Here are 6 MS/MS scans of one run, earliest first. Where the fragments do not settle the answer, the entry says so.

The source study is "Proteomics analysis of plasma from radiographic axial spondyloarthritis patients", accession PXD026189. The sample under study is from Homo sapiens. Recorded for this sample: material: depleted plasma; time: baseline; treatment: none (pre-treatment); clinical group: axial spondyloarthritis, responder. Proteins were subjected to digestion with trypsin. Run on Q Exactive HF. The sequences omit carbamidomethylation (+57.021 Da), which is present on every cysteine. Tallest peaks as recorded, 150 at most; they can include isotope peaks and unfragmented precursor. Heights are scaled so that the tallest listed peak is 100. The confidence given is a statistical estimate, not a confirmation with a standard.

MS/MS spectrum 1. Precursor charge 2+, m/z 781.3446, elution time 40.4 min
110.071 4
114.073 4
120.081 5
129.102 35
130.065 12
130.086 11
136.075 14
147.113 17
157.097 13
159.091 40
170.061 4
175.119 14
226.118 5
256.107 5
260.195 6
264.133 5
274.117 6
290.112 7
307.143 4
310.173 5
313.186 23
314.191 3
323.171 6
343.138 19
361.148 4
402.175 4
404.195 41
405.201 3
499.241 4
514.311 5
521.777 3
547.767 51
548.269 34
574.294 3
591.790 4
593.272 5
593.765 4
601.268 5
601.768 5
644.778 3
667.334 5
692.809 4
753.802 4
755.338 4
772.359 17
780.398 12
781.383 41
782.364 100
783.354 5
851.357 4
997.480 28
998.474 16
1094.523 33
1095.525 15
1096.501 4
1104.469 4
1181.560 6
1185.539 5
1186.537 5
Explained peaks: y1 +K 147.11, y2 +C 307.14, y3 +P 404.20, y5 +GL 574.29, y9 1104.47, y10 2+ +P 601.27, y11 2+ +S 644.78, b2 +WS 274.12, b3 +S 361.15, y1-H2O 129.10, y1-NH3 130.09, y2-NH3 290.11, b2-H2O 256.11, b3-H2O 343.14, Imm-W 159.09, y3 iso1 405.20, y10 2+ iso1 601.77
Call: WSSPP[+15.9949]QCEGLPCK (0.65); or WSSP[+15.9949]PQCEGLPCK (0.05)
The doubt is over which residue is modified.
Neutral mass: 1560.675 Da

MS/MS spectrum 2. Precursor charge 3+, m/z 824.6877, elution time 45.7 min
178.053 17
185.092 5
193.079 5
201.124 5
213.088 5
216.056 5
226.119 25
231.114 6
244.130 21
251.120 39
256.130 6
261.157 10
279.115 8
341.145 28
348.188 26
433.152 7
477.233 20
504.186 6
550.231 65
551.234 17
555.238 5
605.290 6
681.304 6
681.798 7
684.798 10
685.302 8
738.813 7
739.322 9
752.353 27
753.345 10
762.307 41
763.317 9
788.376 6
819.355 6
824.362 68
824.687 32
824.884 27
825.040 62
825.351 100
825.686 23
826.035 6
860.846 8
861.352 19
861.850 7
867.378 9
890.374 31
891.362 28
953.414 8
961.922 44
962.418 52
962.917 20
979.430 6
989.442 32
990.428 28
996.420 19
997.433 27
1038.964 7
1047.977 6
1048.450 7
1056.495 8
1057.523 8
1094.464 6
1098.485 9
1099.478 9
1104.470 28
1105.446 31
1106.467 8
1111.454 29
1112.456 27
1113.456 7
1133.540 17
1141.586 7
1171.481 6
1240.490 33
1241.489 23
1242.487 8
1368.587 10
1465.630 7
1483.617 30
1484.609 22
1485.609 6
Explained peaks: -
Call: none found
Neutral mass: 2471.041 Da

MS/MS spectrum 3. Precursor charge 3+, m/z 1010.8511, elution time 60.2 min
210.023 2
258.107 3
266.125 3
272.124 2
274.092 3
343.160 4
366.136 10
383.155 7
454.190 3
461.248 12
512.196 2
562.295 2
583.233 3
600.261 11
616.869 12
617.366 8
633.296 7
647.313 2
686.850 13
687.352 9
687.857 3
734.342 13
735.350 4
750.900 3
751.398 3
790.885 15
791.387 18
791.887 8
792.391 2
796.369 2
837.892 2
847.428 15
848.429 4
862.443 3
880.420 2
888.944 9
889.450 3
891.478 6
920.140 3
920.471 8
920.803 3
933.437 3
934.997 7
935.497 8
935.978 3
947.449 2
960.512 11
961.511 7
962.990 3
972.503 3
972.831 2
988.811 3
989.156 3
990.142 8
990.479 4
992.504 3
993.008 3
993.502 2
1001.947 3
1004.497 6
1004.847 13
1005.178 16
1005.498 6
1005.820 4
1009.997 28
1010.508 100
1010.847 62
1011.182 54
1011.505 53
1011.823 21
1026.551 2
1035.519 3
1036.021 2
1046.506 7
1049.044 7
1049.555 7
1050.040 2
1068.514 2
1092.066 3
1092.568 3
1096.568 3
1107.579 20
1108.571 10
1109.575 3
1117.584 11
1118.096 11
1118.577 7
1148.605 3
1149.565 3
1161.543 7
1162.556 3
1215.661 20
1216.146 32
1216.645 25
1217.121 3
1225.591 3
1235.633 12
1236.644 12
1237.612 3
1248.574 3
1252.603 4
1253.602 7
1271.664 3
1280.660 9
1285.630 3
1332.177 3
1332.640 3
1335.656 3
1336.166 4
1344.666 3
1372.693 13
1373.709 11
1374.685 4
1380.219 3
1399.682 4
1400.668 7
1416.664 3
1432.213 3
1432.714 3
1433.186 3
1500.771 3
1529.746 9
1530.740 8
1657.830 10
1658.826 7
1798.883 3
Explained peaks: y4 461.25, y6 +GD 633.30, y7 +T 734.34, y8 +L 847.43, y9 +L 960.51, y10 +F 1107.58, y11 +Q 1235.63, y12 +H 1372.69, y12 2+ 686.85, y13 +K 1500.77, y13 2+ 750.90, y16 2+ +PAI 891.48, y17 2+ +S 935.00, y18 2+ +D 992.50, y19 2+ +L 1049.04, y20 2+ +H 1117.58, y22 2+ +PV 1215.66, y25 3+ +AQE 920.14, b3 +N[+0.9840]GV 272.12, b4 +A 343.16, b6 +QE 600.26, b8 +PV 796.37, b9 +H 933.44, b10 +L 1046.51, b11 +D 1161.54, b12 +S 1248.57, b14 +PA 1416.66, b15 +I 1529.75, b16 +K 1657.83, b19 2+ +HQF 1035.52, b20 2+ +L 1092.07, b21 2+ +L 1148.61, b25 2+ 1335.66, b26 2+ +Q 1399.68, y23-NH3 2+ 1271.66, b5-NH3 454.19, b6-NH3 583.23, b17-H2O 2+ 888.94, p-H2O 3+ 1004.50, p-NH3 3+ 1004.85, int. QE 258.11, int. HQ 266.13, int. PVHLD 562.30, y12 2+ iso1 687.35, y12 2+ iso2 687.86, y7 iso1 735.35, y13 2+ iso1 751.40, y8 iso1 848.43, b17-H2O 2+ iso1 889.45, y25 3+ iso1 920.47, y25 3+ iso2 920.80, y17 2+ iso1 935.50, y9 iso1 961.51, y18 2+ iso1 993.01, y18 2+ iso2 993.50, p-NH3 3+ iso1 1005.18, b19 2+ iso1 1036.02, y19 2+ iso1 1049.56, b20 2+ iso1 1092.57, b11 iso1 1162.56, y11 iso1 1236.64, b25 2+ iso1 1336.17, b15 iso1 1530.74, b16 iso1 1658.83
Call: N[+0.9840]GVAQEPVHLDSPAIKHQFLLTGDTQGR isolated at M+1 (0.90)
Calculated mass: 3028.5366 Da
Bond coverage: 20 of 27
Protein match: Alpha-1B-glycoprotein (A1BG, P04217)
Residues: 63-90
Neutral mass: 3029.531 Da (M+1 peak)

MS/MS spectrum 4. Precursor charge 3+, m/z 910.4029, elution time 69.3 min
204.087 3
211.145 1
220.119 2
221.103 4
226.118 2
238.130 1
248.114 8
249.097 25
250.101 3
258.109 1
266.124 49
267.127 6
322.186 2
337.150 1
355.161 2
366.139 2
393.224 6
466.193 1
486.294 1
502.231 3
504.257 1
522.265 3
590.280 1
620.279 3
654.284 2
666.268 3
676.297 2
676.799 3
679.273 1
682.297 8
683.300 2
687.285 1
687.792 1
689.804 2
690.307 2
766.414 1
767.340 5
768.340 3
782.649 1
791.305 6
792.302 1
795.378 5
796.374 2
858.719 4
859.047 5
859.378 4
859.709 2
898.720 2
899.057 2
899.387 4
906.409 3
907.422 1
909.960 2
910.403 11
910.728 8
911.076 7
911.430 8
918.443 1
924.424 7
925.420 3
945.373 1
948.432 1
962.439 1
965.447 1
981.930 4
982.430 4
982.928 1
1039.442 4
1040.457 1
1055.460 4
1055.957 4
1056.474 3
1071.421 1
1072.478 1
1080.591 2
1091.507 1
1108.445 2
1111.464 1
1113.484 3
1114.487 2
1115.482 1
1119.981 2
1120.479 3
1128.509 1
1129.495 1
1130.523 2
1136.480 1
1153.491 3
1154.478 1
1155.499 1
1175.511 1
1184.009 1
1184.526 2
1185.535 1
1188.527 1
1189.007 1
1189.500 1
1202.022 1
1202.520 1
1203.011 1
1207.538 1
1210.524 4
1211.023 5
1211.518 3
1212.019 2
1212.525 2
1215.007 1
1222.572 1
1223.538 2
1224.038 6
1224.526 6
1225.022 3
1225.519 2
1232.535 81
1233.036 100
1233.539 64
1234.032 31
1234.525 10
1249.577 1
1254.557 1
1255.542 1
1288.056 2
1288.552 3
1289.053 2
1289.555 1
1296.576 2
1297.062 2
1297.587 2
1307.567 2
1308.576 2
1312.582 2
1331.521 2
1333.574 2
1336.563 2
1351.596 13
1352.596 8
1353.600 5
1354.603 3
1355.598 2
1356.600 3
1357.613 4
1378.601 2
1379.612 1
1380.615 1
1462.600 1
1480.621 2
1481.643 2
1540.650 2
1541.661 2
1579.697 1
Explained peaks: y2 +FR 322.19, y3 +A 393.22, y4 +E 522.27, y5 +C 682.30, y6 +I 795.38, y7 +E 924.42, y8 +D 1039.44, y9 +N 1153.49, y11 +PT 1351.60, y11 2+ 676.30, y16 2+ 981.93, y17 2+ +F 1055.46, y18 2+ +E 1119.98, y19 2+ +Q 1184.01, y20 2+ +P 1232.54, y21 2+ +Q 1296.58, b2 +HQ 266.12, b5 +PQE 620.28, b6 +F 767.34, b8 +PT 965.45, b9 +Y 1128.51, b11 +VE[+21.9819] 1378.60, b11 2+ 689.80, y4-H2O 504.26, y7-H2O 906.41, y9-NH3 1136.48, y11-H2O 1333.57, y19-NH3 2+ 1175.51, y20-H2O 2+ 1223.54, y20-NH3 2+ 1224.04, y21-NH3 2+ 1288.06, b2-H2O 248.11, b2-NH3 249.10, b8-NH3 948.43, a2 238.13, p 3+ 910.40, int. QP 226.12, int. QE 258.11, int. PQE-H2O 337.15, int. PQE 355.16, int. PQEF 502.23, b2-NH3 iso1 250.10, b2 iso1 267.13, y11 2+ iso1 676.80, y5 iso1 683.30, b11 2+ iso1 690.31, b6 iso1 768.34, y7 iso1 925.42, y16 2+ iso1 982.43, y16 2+ iso2 982.93, y17 2+ iso1 1055.96, y18 2+ iso1 1120.48, y20 2+ iso1 1233.04, y20 2+ iso2 1233.54, y20 2+ iso3 1234.03, y21-NH3 2+ iso1 1288.55, y21-NH3 2+ iso2 1289.05, y21-NH3 2+ iso3 1289.56, y11 iso1 1352.60, y11 iso2 1353.60, y11 iso3 1354.60, b11 iso1 1379.61, b11 iso2 1380.62
Call: HQPQEFPTYVEPTNDEICEAFR with a sodium ion in place of a proton (+21.982 Da) (unlocalised) (0.90)
Neutral mass: 2728.187 Da

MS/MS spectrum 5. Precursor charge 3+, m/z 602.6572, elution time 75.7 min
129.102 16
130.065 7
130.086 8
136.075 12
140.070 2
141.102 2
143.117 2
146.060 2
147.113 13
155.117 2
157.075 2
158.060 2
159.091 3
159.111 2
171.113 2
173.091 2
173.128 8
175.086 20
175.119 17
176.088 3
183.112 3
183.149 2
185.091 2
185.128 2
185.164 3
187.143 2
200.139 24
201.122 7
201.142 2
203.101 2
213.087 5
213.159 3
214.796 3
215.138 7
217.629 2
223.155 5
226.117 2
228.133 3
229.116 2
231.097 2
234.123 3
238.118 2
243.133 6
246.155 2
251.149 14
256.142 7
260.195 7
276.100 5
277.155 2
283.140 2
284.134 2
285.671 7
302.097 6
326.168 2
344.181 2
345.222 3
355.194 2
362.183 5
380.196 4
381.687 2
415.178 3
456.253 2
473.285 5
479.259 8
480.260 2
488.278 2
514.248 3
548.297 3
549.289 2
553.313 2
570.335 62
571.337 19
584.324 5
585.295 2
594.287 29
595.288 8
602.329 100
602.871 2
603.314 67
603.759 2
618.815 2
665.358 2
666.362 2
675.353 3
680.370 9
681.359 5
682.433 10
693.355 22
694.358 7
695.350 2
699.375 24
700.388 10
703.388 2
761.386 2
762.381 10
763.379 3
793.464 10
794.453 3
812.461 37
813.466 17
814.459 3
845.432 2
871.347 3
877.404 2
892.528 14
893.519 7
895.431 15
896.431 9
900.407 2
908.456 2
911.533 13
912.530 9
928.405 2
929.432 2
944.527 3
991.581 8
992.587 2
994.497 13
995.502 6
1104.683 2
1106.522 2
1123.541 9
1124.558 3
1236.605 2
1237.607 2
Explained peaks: y1 +R 175.12, y3 +GL 345.22, y4 +Q 473.29, y5 +P 570.34, y5 2+ 285.67, y6 +E 699.38, y7 +I 812.46, y8 +V 911.53, b2 +HL 251.15, b3 +E 380.20, b4 +V 479.26, b5 +D 594.29, b6 +V 693.36, b7 +W[+15.9949] 895.43, b8 +V 994.50, b10 2+ +IE 618.82, y4-NH3 456.25, y5-NH3 553.31, y5-NH3 2+ 277.16, y6-H2O 681.36, y7-H2O 794.45, y8-H2O 893.52, y9-H2O 2+ 548.30, b3-H2O 362.18, b6-H2O 675.35, a2 223.16, a6 665.36, int. GL-CO 143.12, int. GL 171.11, int. VI-CO 185.16, int. EV-CO 201.12, int. VI 213.16, int. LE-CO 215.14, int. PQ 226.12, int. EV 229.12, int. LE 243.13, int. PQG 283.14, Imm-W 159.09, b4 iso1 480.26, y5 iso1 571.34, b5 iso1 595.29, a6 iso1 666.36, b6 iso1 694.36, y7 iso1 813.47, b7 iso1 896.43, y8 iso1 912.53, b8 iso1 995.50
Call: HLEVDVW[+15.9949]VIEPQGLR (0.90)
Calculated mass: 1804.9472 Da
Mass error: +1.4 ppm
Bond coverage: 12 of 14
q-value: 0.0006
Protein match: Inter-alpha-trypsin inhibitor heavy chain H2 (ITIH2, P19823)
Residues: 208-222
Neutral mass: 1804.950 Da

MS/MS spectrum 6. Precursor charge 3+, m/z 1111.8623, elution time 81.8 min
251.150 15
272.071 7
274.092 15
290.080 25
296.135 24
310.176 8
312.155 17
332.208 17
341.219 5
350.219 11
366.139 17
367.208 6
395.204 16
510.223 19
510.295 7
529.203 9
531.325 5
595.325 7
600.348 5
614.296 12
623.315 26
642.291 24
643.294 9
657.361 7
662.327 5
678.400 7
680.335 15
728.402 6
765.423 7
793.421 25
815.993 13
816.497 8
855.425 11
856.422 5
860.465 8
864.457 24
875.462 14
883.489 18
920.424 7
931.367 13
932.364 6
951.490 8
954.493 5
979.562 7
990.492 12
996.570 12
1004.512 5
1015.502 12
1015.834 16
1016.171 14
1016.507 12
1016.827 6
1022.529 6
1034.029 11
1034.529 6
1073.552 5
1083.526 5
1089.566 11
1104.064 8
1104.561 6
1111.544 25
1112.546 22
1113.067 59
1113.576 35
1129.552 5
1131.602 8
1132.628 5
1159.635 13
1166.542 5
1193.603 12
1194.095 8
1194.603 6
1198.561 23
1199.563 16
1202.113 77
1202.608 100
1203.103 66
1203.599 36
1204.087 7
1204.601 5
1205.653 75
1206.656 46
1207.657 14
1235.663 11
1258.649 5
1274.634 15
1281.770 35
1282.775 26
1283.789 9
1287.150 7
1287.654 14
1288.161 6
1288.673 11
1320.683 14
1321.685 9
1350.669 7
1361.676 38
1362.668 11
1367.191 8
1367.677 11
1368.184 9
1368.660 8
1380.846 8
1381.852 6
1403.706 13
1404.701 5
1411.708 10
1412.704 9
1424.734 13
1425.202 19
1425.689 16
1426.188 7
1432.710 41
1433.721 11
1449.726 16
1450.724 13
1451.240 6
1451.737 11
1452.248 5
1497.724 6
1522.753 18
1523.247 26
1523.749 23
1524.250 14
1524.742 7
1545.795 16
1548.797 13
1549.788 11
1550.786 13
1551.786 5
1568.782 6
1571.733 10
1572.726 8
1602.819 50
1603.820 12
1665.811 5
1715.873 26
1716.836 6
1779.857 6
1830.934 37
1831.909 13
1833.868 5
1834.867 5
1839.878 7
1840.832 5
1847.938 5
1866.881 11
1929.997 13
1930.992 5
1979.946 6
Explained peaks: y5 531.33, y6 +F 678.40, y9 +STL 979.56, y11 +PE 1205.65, y12 +D 1320.68, y13 +E 1449.73, y14 +V 1548.80, y17 +NGK 1847.94, y22 2+ 1202.11, y23 2+ +I 1258.65, y24 2+ +G 1287.15, y25 2+ +C 1367.19, y28 2+ +PVD 1522.75, y28 3+ 1015.50, b2 +CQ[+0.9840] 290.08, b8 931.37, y13-NH3 1432.71, y17-NH3 1830.93, y22-NH3 2+ 1193.60, b2-H2O 272.07, b29-NH3 2+ 1571.73, int. PVD 312.16, int. PVDCGI 642.29, int. PVDCGI iso1 643.29, b8 iso1 932.36, y28 3+ iso1 1015.83, y28 3+ iso2 1016.17, y28 3+ iso3 1016.51, y22-NH3 2+ iso1 1194.10, y22-NH3 2+ iso2 1194.60, y22 2+ iso1 1202.61, y22 2+ iso2 1203.10, y22 2+ iso3 1203.60, y11 iso1 1206.66, y11 iso2 1207.66, y24 2+ iso1 1287.65, y24 2+ iso2 1288.16, y24 2+ iso3 1288.67, y12 iso1 1321.69, y13-NH3 iso1 1433.72, y13 iso1 1450.72, y13 iso2 1451.74, y28 2+ iso1 1523.25, y28 2+ iso2 1523.75, y28 2+ iso3 1524.25, y14 iso1 1549.79, y14 iso2 1550.79, y14 iso3 1551.79
Call: CQ[+0.9840]PVDCGIPESIENGKVEDPESTLFGSVIR (0.85)
Calculated mass: 3332.5541 Da
Mass error: +3.3 ppm
Bond coverage: 13 of 29
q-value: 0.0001
Protein match: Complement C1s subcomponent (C1S, P09871)
Residues: 354-383
Neutral mass: 3332.565 Da